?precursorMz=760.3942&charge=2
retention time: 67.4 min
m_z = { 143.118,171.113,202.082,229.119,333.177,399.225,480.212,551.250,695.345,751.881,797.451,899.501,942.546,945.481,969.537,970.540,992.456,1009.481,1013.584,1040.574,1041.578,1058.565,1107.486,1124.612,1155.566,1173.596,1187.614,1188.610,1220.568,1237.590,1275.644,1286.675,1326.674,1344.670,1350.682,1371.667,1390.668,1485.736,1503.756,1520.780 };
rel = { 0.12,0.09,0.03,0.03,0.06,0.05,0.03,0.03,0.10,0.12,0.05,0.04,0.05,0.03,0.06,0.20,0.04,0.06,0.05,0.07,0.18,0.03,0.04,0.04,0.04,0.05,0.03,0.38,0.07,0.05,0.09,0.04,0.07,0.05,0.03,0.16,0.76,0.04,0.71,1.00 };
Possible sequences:
1) AVIDIERTAAM[+15.9949]SNL 90%
Modifications: oxidation on M11
Error: +1.7 ppm
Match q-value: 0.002
Protein: Fibroblast growth factor receptor substrate 2 (FRS2, Q8WU20)
Position in protein: 472-485
Residues the ladder does not order: A1-V2, I3-D4, I5-R7, T8-A9, S12-L14
Matched peaks: 143.118 a2; 171.113 b2; 229.119 y2-NH3; 333.177 y3; 399.225 b4; 480.212 y4; 551.250 y5; 751.881 p-NH3 2+; 797.451 b7; 969.537 b9; 1040.574 b10; 1187.614 b11; 1371.667 b13-NH3

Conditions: The sample was sourced from Homo sapiens. Conditions of this sample: run type: fraction series; strain: SK-N-MC expressing HLA-A*02:01; material: cells; health: Ewing sarcoma; treatment: untreated; extract: HLA class I peptides (bb7.2 immunoprecipitation); fraction: 4. No protease was added before measurement. Data were collected on Orbitrap Fusion.